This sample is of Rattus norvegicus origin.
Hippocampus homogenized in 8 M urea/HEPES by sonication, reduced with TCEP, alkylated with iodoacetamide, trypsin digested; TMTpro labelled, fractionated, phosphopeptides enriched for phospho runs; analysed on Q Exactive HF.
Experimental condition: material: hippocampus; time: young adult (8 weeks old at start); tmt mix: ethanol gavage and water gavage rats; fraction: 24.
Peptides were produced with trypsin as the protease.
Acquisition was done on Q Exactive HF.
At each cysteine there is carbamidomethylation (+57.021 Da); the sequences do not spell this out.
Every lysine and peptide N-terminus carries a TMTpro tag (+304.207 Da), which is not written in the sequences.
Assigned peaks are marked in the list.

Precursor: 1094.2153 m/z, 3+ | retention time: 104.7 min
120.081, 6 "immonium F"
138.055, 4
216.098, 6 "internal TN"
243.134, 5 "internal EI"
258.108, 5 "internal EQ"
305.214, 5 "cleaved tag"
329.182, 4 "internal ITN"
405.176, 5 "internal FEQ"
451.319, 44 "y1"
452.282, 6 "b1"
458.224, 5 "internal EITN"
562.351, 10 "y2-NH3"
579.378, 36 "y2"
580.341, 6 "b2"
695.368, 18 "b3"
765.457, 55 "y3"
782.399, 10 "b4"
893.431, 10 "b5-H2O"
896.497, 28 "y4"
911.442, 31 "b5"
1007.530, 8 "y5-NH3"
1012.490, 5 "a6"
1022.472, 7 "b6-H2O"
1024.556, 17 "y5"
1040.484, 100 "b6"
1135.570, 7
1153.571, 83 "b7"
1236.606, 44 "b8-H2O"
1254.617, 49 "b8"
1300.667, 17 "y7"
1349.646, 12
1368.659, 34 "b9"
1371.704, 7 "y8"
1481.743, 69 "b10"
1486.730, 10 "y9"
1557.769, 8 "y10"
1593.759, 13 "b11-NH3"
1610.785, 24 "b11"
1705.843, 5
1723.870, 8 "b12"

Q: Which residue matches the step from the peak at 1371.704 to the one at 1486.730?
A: gap=115.026; residue=aspartate (D); residue mass=115.027

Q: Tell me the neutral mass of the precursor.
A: 3279.624 Da, where the mass equals 3 times (m/z − 1.00728).

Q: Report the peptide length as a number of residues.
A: The peptide is 22 residues long.

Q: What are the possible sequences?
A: FQDSEEITNIELADAFEQMWQK (99%)

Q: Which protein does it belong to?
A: GPI-anchor transamidase (Pigk, A6HWM4), residues 172 to 193 (not unique: other genes encoding it, 1).

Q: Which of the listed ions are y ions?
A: y1, y2, y3, y4, y5, y7, y8, y9 and y10.

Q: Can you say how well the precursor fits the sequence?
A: m/z calculated: 1094.2158. Resulting error: -0.4 ppm.

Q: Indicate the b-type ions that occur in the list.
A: b1, b2, b3, b4, b5, b6, b7, b8, b9, b10, b11 and b12.